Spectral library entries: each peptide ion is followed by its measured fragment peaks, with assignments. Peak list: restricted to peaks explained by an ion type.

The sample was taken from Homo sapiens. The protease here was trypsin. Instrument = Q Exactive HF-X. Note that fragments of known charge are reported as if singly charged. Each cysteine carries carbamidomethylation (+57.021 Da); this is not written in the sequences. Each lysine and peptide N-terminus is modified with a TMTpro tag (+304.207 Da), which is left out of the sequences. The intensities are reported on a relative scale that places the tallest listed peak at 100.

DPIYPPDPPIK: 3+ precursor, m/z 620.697
136.076 31% = immonium Y,
167.118 3% = internal PP-CO,
183.149 11% = internal PI-CO,
185.092 3% = internal PD-CO,
195.113 4% = internal PP,
211.144 5% = internal PI,
213.087 8% = internal PD,
233.129 3% = internal YP-CO,
261.123 2% = internal YP,
305.214 12% = tag ion,
308.197 3% = internal PPI,
310.140 40% = internal PPD,
407.194 3% = internal PPDP,
420.242 61% = b1,
451.321 40% = y1,
517.296 18% = b2,
564.405 13% = y2,
602.385 26% = a3,
630.379 43% = b3,
661.458 53% = y3,
758.510 100% = y4,
765.447 14% = a4,
793.443 30% = b4,
873.539 1% = y5,
1067.644 20% = y7
Confidence: firm, 99%

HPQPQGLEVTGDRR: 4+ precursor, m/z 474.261
110.072 54% = immonium H,
112.087 5% = immonium R-NH3,
158.093 4% = y1-NH3,
166.114 18% = y2 2+,
175.119 40% = y1,
198.124 20% = internal PQ-CO,
221.640 10% = b1 2+,
226.119 45% = internal PQ,
283.141 17% = internal PQG,
305.214 19% = tag ion,
313.209 7% = y2-H2O,
314.193 7% = y2-NH3,
331.220 28% = y2,
396.224 5% = internal PQGL,
414.279 51% = a1,
442.274 100% = b1,
486.242 5% = y4-NH3,
525.268 8% = internal PQGLE,
539.326 6% = b2,
556.795 5% = y10-H2O 2+,
587.289 11% = y5-NH3,
604.316 5% = y5,
605.321 7% = y11-H2O 2+,
639.390 15% = a3,
667.385 20% = b3,
686.357 6% = y6-NH3,
703.384 11% = y6,
815.400 6% = y7-NH3,
985.507 9% = y9-NH3,
1002.532 22% = y9,
1113.565 18% = y10-NH3,
1130.591 14% = y10,
1210.624 5% = y11-NH3,
1227.644 67% = y11,
1337.692 4% = y12-H2O,
1338.677 16% = y12-NH3,
1452.751 7% = y13
Confidence: firm, 99%